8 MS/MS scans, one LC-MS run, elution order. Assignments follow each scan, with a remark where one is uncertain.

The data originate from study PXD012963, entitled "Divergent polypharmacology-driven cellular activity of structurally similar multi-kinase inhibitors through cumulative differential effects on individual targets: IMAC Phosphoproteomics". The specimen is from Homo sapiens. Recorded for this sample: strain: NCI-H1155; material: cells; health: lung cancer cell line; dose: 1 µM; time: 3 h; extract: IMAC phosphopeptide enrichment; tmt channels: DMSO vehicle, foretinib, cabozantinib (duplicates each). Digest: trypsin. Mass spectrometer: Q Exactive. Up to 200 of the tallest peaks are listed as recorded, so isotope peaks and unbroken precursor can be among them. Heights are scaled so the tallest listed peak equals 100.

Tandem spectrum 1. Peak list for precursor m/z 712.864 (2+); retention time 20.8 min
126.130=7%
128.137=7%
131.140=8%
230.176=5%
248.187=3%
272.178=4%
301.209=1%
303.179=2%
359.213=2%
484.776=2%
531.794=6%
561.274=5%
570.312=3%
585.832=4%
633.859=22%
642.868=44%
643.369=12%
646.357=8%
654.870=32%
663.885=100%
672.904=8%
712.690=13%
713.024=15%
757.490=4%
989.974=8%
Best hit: not identified
Neutral mass: 1423.713 Da

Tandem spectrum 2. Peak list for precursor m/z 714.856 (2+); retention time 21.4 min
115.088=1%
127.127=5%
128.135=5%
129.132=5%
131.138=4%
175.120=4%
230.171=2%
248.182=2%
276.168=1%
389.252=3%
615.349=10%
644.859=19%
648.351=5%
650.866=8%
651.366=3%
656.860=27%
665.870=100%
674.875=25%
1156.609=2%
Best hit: (+229.16)-SSRSS(+79.97)PELTR
Est. probability: 0.50
Alternatives: (+229.16)-S(+79.97)SRSSPELTR 0.15; (+229.16)-SS(+79.97)RSSPELTR 0.10; (+229.16)-SSRS(+79.97)SPELTR 0.10
These differ only in where the modification sits.
Neutral mass: 1427.697 Da
Peak identities for the leading candidate:
y1	175.120
y2	276.168
y3	389.252
y5	615.349
b9-H3PO4	1156.609
p-H3PO4²⁺	665.870
whole tag	230.171
tag reporter	127.127
tag reporter	128.135
tag reporter	129.132
tag reporter	131.138

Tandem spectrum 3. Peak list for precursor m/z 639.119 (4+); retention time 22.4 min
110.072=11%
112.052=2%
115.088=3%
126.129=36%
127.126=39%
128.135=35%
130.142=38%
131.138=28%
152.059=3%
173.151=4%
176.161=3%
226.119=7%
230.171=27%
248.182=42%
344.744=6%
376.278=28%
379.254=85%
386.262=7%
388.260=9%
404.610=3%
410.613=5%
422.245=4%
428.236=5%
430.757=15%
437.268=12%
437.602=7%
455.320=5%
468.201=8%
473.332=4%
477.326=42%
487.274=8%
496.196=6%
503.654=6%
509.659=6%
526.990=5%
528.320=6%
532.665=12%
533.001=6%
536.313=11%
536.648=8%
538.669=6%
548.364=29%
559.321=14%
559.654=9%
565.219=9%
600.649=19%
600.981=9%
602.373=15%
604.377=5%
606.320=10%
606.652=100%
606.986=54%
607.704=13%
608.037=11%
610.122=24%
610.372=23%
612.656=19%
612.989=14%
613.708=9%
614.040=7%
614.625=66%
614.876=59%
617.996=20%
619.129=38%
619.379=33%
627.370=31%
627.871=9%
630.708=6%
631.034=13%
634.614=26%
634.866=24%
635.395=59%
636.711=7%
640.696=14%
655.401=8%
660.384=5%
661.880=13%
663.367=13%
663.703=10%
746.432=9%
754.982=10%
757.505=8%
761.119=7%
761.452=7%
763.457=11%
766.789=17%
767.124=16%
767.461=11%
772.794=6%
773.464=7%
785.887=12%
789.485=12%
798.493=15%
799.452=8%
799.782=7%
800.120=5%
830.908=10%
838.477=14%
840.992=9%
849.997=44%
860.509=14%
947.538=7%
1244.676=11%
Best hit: (+229.16)-TK(+229.16)S(+79.97)PK(+229.16)PAESPQSATK(+229.16)
Est. probability: 0.98
Elemental formula: C98[13C]16H194N23[15N]4O35P
Monoisotopic mass: 2552.4386 Da
Backbone bonds with an ion: 10 of 14
Neutral mass: 2552.447 Da
Order not fixed by the main ion series: T1-K2, P4-K5, P6-E8
Peak identities:
y1	376.278
y2	477.326
y3	548.364
y4	635.395
y5	763.457
y6	860.509
y6²⁺	430.757
y7	947.538
y10	1244.676
y12²⁺	849.997
b2²⁺	344.744
b5²⁺	655.401
b5³⁺	437.268
b8³⁺	536.313
y5-NH3	746.432
y6-NH3²⁺	422.245
y12-H2O²⁺	840.992
b3-H3PO4	757.505
b3-H3PO4²⁺	379.254
b8-H3PO4²⁺	754.982
b9-H3PO4²⁺	798.493
b9-H2O²⁺	838.477
p-H3PO4⁴⁺	614.625
p-H2O⁴⁺	634.614
p-NH3⁴⁺	634.866
int PQ	226.119
int PK(+229.16)	455.320
whole tag	230.171
tag reporter	126.129
tag reporter	127.126
tag reporter	128.135
tag reporter	130.142
tag reporter	131.138
b5³⁺+i	437.602
b8³⁺+i	536.648
p-H3PO4⁴⁺+i	614.876

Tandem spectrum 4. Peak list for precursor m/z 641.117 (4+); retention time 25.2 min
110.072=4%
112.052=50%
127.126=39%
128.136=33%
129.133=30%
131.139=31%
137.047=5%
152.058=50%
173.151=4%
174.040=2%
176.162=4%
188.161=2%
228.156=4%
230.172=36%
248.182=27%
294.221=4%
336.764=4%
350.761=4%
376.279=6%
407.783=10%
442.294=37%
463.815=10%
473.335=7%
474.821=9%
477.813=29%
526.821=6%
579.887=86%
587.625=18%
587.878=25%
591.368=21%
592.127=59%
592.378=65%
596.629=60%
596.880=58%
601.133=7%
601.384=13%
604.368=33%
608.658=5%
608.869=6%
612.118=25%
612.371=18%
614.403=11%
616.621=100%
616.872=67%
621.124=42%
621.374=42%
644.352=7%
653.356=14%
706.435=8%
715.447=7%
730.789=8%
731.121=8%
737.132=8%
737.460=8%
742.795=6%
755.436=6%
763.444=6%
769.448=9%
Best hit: (+229.16)-K(+229.16)INS(+79.97)APSS(+79.97)PIK(+229.16)TNK(+229.16)
Est. probability: 0.90
Alternatives: (+229.16)-K(+229.16)INS(+79.97)APS(+79.97)SPIK(+229.16)TNK(+229.16) 0.10
These differ only in where the modification sits.
Elemental formula: C96[13C]16H195N23[15N]4O35P2
Monoisotopic mass: 2560.4202 Da
Backbone bonds with an ion: 8 of 13
Neutral mass: 2560.439 Da
Order not fixed by the main ion series: S4-A5, P6-S8, P9-I10, T12-N13
Peak identities for the leading candidate:
y1	376.279
y3	591.368
y4²⁺	474.821
y6²⁺	579.887
y9²⁺	755.436
b1²⁺	294.221
b2²⁺	350.761
b3²⁺	407.783
y7-H3PO4²⁺	614.403
y9-H3PO4²⁺	706.435
b4-H3PO4²⁺	442.294
b5-H3PO4²⁺	477.813
b8-H3PO4²⁺	653.356
p-H3PO4⁴⁺	616.621
whole tag	230.172
tag reporter	127.126
tag reporter	128.136
tag reporter	129.133
tag reporter	131.139
p-H3PO4⁴⁺+i	616.872

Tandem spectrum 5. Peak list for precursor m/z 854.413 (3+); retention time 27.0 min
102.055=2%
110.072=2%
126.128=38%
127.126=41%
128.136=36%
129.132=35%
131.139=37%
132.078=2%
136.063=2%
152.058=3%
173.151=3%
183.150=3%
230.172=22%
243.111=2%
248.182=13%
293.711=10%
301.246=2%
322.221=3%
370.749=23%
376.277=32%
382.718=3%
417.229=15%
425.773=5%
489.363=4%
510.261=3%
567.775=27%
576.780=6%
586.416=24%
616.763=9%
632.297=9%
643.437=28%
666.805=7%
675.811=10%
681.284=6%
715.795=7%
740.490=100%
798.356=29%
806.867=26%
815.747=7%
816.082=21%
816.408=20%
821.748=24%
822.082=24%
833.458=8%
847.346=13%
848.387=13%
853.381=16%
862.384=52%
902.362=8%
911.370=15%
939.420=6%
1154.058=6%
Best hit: (+229.16)-YRSQS(+79.97)GEDESMNQPGPIK(+229.16)
Est. probability: 0.95
Elemental formula: C99[13C]8H172N27[15N]2O39PS
Monoisotopic mass: 2560.2035 Da
Backbone bonds with an ion: 9 of 17
Neutral mass: 2560.217 Da
Order not fixed by the main ion series: Y1-Q4, S5-D8, S10-N12
Peak identities:
y1	376.277
y2	489.363
y3	586.416
y3²⁺	293.711
y4	643.437
y4²⁺	322.221
y5	740.490
y5²⁺	370.749
b4²⁺	382.718
b8²⁺	616.763
b9²⁺	681.284
b12²⁺	847.346
b13²⁺	911.370
b5-H3PO4	833.458
b5-H3PO4²⁺	417.229
b7-H3PO4²⁺	510.261
b8-H3PO4²⁺	567.775
b9-H3PO4²⁺	632.297
b10-H3PO4²⁺	675.811
b10-H2O²⁺	715.795
b12-H3PO4²⁺	798.356
b13-H3PO4²⁺	862.384
b13-H2O²⁺	902.362
b15-H3PO4²⁺	939.420
p-H3PO4³⁺	821.748
int NQ	243.111
immonium E	102.055
whole tag	230.172
tag reporter	126.128
tag reporter	127.126
tag reporter	128.136
tag reporter	129.132
tag reporter	131.139
p-H3PO4³⁺+i	822.082

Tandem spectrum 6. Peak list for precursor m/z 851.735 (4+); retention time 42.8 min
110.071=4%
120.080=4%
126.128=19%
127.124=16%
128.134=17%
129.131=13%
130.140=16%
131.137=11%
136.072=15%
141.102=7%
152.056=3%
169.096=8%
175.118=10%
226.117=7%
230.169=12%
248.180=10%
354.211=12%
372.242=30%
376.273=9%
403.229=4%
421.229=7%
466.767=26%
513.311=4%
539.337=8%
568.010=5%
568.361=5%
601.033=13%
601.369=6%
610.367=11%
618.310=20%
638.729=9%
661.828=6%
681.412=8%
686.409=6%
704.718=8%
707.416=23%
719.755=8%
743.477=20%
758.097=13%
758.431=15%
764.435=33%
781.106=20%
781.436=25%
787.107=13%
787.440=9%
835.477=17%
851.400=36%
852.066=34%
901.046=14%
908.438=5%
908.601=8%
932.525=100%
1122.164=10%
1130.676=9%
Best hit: (+229.16)-SK(+229.16)S(+79.97)PPK(+229.16)VPIVIQDDSLPAGPPPQIR
Est. probability: 0.85
Alternatives: (+229.16)-S(+79.97)K(+229.16)SPPK(+229.16)VPIVIQDDSLPAGPPPQIR 0.10
These differ only in where the modification sits.
Elemental formula: C143[13C]12H259N35[15N]3O44P
Monoisotopic mass: 3402.9249 Da
Backbone bonds with an ion: 15 of 24
Neutral mass: 3402.911 Da
Order not fixed by the main ion series: S1-S3, P4-I9, P22-I24
Peak identities for the leading candidate:
y1	175.118
y4	513.311
y5	610.367
y6	707.416
y6²⁺	354.211
y7	764.435
y8	835.477
y9	932.525
y9²⁺	466.767
b3²⁺	421.229
b9³⁺	568.010
b10²⁺	901.046
b10³⁺	601.033
b11³⁺	638.729
b12³⁺	681.412
b13³⁺	719.755
b14³⁺	758.097
b15³⁺	787.107
b3-H3PO4	743.477
b3-H3PO4²⁺	372.242
b11-H3PO4²⁺	908.601
int PA-CO	141.102
int PA	169.096
int PQ	226.117
whole tag	230.169
tag reporter	126.128
tag reporter	127.124
tag reporter	128.134
tag reporter	129.131
tag reporter	130.140
tag reporter	131.137
b10³⁺+i	601.369
b14³⁺+i	758.431
b15³⁺+i	787.440

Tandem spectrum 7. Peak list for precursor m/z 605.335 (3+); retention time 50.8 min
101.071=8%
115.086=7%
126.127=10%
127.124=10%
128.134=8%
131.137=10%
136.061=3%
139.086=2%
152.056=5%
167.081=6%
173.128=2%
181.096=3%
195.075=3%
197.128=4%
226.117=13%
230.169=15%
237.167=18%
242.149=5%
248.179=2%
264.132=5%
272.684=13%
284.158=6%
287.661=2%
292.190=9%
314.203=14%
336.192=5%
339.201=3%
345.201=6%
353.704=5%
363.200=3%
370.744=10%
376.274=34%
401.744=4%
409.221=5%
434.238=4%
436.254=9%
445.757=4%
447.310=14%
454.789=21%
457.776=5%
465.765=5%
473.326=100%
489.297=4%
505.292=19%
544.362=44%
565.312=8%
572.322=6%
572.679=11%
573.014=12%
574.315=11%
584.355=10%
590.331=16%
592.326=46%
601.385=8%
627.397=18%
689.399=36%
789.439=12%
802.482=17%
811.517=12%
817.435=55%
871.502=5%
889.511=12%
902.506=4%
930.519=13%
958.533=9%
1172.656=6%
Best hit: (+229.16)-SVSSVLSSLT(+79.97)PAK(+229.16)
Est. probability: 0.98
Elemental formula: C71[13C]8H139N16[15N]2O27P
Monoisotopic mass: 1813.0004 Da
Backbone bonds with an ion: 7 of 12
Neutral mass: 1812.983 Da
Order not fixed by the main ion series: S1-S4, S8-T10
Peak identities:
y1	376.274
y2	447.310
y3	544.362
y3²⁺	272.684
b4	590.331
b5	689.399
b6	802.482
b7	889.511
y4-H3PO4	627.397
y4-H3PO4²⁺	314.203
y5-H3PO4²⁺	370.744
y7-H3PO4²⁺	457.776
b4-H2O	572.322
b7-H2O	871.502
b8-H2O	958.533
b10-H3PO4	1172.656
p-H3PO4³⁺	572.679
whole tag	230.169
tag reporter	126.127
tag reporter	127.124
tag reporter	128.134
tag reporter	131.137
p-H3PO4³⁺+i	573.014

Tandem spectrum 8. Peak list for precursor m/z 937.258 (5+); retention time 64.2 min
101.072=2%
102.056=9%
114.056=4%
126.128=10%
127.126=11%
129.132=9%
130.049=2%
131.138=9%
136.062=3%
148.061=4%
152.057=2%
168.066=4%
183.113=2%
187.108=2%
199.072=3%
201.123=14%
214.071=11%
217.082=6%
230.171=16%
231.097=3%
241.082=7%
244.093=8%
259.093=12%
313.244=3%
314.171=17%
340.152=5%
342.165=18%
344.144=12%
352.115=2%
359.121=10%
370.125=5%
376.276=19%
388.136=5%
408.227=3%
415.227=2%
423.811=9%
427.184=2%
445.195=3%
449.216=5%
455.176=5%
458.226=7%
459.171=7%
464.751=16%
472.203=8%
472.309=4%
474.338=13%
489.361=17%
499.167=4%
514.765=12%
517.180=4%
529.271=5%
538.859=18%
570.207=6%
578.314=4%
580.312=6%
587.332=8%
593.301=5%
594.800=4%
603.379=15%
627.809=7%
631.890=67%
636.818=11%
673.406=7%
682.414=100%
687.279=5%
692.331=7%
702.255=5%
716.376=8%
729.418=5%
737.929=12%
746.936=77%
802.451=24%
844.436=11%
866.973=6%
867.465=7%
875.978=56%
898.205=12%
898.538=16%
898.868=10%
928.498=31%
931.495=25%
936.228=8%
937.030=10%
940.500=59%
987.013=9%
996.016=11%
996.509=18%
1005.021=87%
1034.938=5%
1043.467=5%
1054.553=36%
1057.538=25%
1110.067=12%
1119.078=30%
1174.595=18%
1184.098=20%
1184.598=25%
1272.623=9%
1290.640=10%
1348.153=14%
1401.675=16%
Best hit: (+42.01)-MADIDNK(+229.16)EQSELDQDLDDVEEVEEEETGEETK(+229.16)LK(+229.16)
Est. probability: 0.90
Elemental formula: C187[13C]12H320N43[15N]3O80S
Monoisotopic mass: 4681.2420 Da
Backbone bonds with an ion: 13 of 33
Neutral mass: 4681.254 Da
Order not fixed by the main ion series: M1-V19, E21-V22
Peak identities:
y1	376.276
y2	489.361
y3²⁺	423.811
y4²⁺	474.338
y5²⁺	538.859
y6²⁺	603.379
y7²⁺	631.890
y8²⁺	682.414
y9²⁺	746.936
y11²⁺	875.978
y12²⁺	940.500
y14²⁺	1054.553
y15²⁺	1119.078
y8-H2O²⁺	673.406
y9-H2O²⁺	737.929
y10-H2O²⁺	802.451
y11-H2O²⁺	866.973
y11-NH3²⁺	867.465
y12-H2O²⁺	931.495
y15-H2O²⁺	1110.067
int SE-H2O	199.072
int SE	217.082
int ET	231.097
int EE-H2O	241.082
int DQ	244.093
int EE	259.093
int DID	344.144
int DQD	359.121
int EEE-H2O	370.125
int EEE	388.136
int SELD	445.195
int QSEL	458.226
int DLDD	459.171
int LDQD	472.203
int NK(+229.16)	472.309
int EEEE	517.180
int DNK(+229.16)	587.332
int DNK(+229.16)E	716.376
immonium Q	101.072
immonium E	102.056
whole tag	230.171
tag reporter	126.128
tag reporter	127.126
tag reporter	129.132
tag reporter	131.138